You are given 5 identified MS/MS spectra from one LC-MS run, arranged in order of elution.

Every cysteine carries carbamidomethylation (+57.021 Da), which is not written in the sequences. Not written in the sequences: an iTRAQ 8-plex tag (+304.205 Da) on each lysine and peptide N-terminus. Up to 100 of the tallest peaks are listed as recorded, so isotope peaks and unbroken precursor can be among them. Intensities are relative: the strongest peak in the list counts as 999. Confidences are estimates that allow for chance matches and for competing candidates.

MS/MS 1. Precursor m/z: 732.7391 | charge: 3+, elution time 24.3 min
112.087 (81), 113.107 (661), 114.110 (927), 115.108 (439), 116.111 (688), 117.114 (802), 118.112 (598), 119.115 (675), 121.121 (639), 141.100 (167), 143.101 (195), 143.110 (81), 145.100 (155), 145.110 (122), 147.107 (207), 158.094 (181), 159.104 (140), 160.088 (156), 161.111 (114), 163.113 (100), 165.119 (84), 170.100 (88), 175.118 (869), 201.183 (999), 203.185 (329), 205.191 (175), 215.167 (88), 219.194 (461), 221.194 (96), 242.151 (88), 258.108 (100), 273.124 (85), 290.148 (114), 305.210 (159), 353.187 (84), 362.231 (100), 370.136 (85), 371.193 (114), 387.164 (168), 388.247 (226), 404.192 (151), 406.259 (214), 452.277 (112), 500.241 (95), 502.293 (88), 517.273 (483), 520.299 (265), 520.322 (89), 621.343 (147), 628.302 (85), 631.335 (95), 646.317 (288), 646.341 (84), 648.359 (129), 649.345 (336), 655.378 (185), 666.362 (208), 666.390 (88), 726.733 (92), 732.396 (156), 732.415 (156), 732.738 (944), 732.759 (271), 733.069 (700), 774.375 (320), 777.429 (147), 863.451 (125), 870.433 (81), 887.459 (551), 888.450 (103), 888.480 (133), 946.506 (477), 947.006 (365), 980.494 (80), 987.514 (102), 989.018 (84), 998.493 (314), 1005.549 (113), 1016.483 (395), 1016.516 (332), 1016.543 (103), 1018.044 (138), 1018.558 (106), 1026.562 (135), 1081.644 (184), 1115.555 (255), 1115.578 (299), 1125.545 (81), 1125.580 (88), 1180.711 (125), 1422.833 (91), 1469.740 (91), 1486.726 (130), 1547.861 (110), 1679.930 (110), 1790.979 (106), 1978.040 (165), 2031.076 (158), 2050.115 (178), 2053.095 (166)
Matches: {"TNEKVELQELNDR": "99%"}
Molecular formula: C79[13C]14H158N26[15N]2O32 | Order not fixed by the main ion series: none
Marked peaks: 112.087: immonium R-17; 113.107: reporter; 114.110: reporter; 115.108: reporter; 116.111: reporter; 117.114: reporter; 118.112: reporter; 119.115: reporter; 121.121: reporter; 158.094: y1-17; 175.118: y1; 242.151: int. LQ; 258.108: int. QE; 273.124: y2-17; 290.148: y2; 305.210: tag ion; 371.193: int. ELQ; 387.164: y3-17; 404.192: y3; 406.259: b1; 500.241: y4-17; 502.293: b2-18; 517.273: y4; 520.299: b2; 621.343: a3; 628.302: y5-18; 631.335: b3-18; 646.317: y5; 649.345: b3; 655.378: b6^2; 726.733: precursor-18^3; 732.738: precursor^3; 733.069: precursor^3 iso1; 774.375: y6; 870.433: y7-17; 887.459: y7; 998.493: y8-18; 1016.516: y8; 1081.644: b4; 1115.578: y9; 1180.711: b5; 1422.833: b7; 1547.861: y10; 1679.930: b9; 1790.979: y12

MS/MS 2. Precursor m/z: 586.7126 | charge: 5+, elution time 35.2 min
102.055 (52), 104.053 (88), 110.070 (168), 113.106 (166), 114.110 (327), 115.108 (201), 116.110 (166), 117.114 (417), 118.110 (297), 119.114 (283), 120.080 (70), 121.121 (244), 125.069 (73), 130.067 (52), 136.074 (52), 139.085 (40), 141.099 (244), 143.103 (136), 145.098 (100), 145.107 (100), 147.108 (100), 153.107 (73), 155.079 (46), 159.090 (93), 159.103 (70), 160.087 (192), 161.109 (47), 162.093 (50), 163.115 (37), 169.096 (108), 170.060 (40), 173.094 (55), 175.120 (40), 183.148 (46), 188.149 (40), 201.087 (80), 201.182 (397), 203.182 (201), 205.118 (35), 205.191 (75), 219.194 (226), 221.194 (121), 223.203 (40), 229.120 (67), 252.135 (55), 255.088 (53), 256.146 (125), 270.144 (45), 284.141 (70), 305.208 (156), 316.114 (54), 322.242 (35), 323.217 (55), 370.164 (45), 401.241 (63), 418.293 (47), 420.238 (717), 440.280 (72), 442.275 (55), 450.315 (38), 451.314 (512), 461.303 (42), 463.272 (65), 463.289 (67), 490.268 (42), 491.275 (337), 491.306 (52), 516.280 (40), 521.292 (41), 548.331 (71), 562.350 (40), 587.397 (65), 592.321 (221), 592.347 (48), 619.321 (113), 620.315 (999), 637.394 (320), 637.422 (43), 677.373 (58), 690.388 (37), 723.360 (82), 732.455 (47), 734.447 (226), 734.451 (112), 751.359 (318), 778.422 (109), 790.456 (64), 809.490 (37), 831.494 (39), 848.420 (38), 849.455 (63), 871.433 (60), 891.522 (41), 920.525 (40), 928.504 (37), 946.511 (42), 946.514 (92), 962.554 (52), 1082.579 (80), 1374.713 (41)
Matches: {"DAEMPATEKDLAEDAPWK": "99%"}
Molecular formula: C108[13C]21H205N30[15N]3O41S | From protein: Filamin-A (Flna, Q8BTM8) | Protein's organism: Mus musculus | Order not fixed by the main ion series: A6-E13, D14-A15
Marked peaks: 102.055: immonium E; 104.053: immonium M; 113.106: reporter; 114.110: reporter; 115.108: reporter; 116.110: reporter; 117.114: reporter; 118.110: reporter; 119.114: reporter; 121.121: reporter; 159.090: immonium W; 252.135: int. PAT-18; 270.144: int. PAT; 316.114: int. AED; 420.238: b1; 451.314: y1; 463.289: a2; 491.275: b2; 516.280: y6-18^2; 592.321: a3; 620.315: b3; 637.394: y2; 677.373: int. EKD; 723.360: a4; 732.455: int. KDLA; 734.451: y3; 751.359: b4; 778.422: int. TEKD; 790.456: int. EKDL; 848.420: b5; 920.525: y5; 946.511: int. PATEKD; 946.514: y11-18^2

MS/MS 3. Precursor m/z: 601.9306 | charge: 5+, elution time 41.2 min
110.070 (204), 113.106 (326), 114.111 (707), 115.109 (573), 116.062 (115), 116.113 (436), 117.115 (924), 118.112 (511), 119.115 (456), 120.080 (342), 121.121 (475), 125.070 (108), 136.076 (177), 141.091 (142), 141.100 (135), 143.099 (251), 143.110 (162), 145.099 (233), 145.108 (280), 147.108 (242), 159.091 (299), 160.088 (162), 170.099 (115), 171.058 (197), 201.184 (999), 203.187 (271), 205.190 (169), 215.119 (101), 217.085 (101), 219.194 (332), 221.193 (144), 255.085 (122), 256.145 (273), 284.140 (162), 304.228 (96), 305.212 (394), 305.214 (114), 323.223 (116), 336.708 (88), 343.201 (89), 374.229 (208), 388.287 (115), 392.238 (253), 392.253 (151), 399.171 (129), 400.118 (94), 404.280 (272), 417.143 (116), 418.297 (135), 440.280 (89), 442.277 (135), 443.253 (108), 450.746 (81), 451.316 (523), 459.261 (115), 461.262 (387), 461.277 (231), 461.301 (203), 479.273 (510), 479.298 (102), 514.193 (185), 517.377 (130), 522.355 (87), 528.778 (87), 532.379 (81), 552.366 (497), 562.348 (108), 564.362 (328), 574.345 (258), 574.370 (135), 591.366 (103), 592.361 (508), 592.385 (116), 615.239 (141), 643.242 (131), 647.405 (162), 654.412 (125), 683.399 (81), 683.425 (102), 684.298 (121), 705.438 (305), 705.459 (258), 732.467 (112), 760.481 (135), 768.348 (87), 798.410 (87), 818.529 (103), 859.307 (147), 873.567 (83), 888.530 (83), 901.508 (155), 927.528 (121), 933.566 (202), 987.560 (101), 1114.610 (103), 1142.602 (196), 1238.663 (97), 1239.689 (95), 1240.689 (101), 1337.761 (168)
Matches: {"SSILLDVKPWDDETDMTK": "99%"}
Molecular formula: C112[13C]21H217N30[15N]3O42S | Order not fixed by the main ion series: V7-D15
Marked peaks: 113.106: reporter; 114.111: reporter; 115.109: reporter; 116.113: reporter; 117.115: reporter; 118.112: reporter; 119.115: reporter; 121.121: reporter; 159.091: immonium W; 305.212: tag ion; 392.238: b1; 451.316: y1; 461.262: b2-18; 479.273: b2; 514.193: int. PWDD; 552.366: y2; 564.362: a3; 574.345: b3-18; 592.361: b3; 683.399: y3; 705.438: b4; 760.481: int. LDVK; 818.529: b5; 933.566: b6; 1142.602: y14-17^2

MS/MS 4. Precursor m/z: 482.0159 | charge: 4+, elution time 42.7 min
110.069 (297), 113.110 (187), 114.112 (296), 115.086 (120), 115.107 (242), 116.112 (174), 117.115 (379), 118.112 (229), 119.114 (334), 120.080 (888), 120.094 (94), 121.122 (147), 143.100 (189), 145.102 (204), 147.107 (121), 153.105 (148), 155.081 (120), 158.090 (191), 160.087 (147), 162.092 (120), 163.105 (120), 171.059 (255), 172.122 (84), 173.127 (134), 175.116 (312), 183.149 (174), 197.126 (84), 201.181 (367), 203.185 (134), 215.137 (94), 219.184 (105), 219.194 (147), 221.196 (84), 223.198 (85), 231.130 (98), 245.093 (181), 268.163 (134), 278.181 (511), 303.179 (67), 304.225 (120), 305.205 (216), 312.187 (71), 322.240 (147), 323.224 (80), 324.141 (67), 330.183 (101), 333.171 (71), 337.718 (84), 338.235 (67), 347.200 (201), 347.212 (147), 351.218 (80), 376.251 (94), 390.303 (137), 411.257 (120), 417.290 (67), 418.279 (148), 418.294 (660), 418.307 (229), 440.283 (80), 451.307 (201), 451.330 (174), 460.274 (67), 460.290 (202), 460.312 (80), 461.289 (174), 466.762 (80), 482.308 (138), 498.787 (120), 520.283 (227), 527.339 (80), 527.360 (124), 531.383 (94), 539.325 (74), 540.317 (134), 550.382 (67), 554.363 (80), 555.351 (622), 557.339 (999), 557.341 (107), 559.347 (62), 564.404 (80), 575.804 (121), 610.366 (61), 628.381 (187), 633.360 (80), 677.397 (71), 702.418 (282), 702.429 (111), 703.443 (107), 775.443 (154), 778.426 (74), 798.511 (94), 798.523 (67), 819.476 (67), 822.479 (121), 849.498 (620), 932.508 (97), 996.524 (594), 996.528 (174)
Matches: {"LHFFM(ox)PGFAPLTAR": "99%"}
Molecular formula: C85[13C]7H137N22[15N]O20S | Order not fixed by the main ion series: P6-G7, T12-A13
Marked peaks: 110.069: immonium H; 113.110: reporter; 114.112: reporter; 115.107: reporter; 116.112: reporter; 117.115: reporter; 118.112: reporter; 119.114: reporter; 121.122: reporter; 158.090: y1-17; 175.116: y1; 278.181: b2^2; 330.183: y3-17; 347.200: y3; 390.303: a1; 418.294: b1; 460.290: y4; 527.360: a2; 539.325: y5-18; 540.317: y5-17; 555.351: b2; 557.341: y5; 575.804: b7^2; 610.366: y6-18; 628.381: y6; 702.429: b3; 775.443: y7; 849.498: b4; 996.528: b5

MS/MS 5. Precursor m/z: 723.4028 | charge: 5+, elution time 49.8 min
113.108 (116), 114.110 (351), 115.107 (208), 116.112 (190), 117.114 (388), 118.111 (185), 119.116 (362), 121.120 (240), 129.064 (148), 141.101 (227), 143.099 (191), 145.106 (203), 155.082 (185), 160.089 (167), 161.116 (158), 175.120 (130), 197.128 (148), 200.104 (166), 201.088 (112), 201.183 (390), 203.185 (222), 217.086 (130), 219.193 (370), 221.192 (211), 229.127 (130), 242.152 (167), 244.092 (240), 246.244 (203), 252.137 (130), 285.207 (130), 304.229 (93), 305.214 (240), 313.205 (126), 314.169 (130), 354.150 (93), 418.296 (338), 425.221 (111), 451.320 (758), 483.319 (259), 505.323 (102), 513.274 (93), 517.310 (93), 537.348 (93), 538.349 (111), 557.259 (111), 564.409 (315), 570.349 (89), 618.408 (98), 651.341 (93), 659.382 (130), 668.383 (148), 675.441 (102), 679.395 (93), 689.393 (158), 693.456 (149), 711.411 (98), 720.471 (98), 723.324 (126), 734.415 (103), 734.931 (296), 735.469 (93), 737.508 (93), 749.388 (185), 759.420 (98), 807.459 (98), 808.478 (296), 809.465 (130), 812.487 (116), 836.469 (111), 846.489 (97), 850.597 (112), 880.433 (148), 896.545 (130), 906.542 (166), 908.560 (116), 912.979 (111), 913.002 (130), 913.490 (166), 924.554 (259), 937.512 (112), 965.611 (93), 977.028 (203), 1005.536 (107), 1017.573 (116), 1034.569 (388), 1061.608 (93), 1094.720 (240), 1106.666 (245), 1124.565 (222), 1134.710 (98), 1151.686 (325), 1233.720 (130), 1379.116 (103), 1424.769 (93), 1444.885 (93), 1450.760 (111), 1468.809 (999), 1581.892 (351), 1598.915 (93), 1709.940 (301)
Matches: {"KLDGETTDLQDQIAELQAQVDELK": "99%"}
Molecular formula: C135[13C]21H262N39[15N]3O54 | From protein: Myosin-10 (Myh10, Q61879) | Protein's organism: Mus musculus | Order not fixed by the main ion series: G4-E5, T6-D8, I13-V20
Marked peaks: 113.108: reporter; 114.110: reporter; 115.107: reporter; 116.112: reporter; 117.114: reporter; 118.111: reporter; 119.116: reporter; 121.120: reporter; 305.214: tag ion; 314.169: int. IAE; 451.320: y1; 483.319: b3^2; 564.409: y2; 668.383: b7-18^2; 675.441: y3-18; 693.456: y3; 737.508: b1; 808.478: y4; 846.489: b10-18^2; 850.597: b2; 913.002: b11^2; 965.611: b3; 977.028: b12^2; 1017.573: y6-18; 1151.686: b5; 1468.809: b8; 1581.892: b9; 1709.940: b10

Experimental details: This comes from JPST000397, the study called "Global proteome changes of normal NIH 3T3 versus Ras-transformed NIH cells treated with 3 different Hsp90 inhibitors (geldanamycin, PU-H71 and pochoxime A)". This sample is of Mus musculus origin. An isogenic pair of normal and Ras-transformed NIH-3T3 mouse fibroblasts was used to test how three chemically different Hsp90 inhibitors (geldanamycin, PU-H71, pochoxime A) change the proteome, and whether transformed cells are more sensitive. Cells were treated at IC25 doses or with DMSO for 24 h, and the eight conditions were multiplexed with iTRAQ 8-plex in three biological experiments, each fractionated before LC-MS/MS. Cell pellets after 24 h inhibitor or DMSO treatment; tryptic digestion, iTRAQ 8-plex labelling, peptide fractionation, LC-MS/MS on TripleTOF 5600, quantification with ProteinPilot. Sample conditions: material: cultured fibroblast cells; time: 24 h treatment; medium: DMEM with 10% fetal bovine serum; mixed in run: normal NIH-3T3 and Ras-transformed NIH-3T3 cells treated with vehicle (DMSO), geldanamycin, PU-H71 or pochoxime A. Cleavage enzyme: trypsin. These spectra were measured on TripleTOF 5600.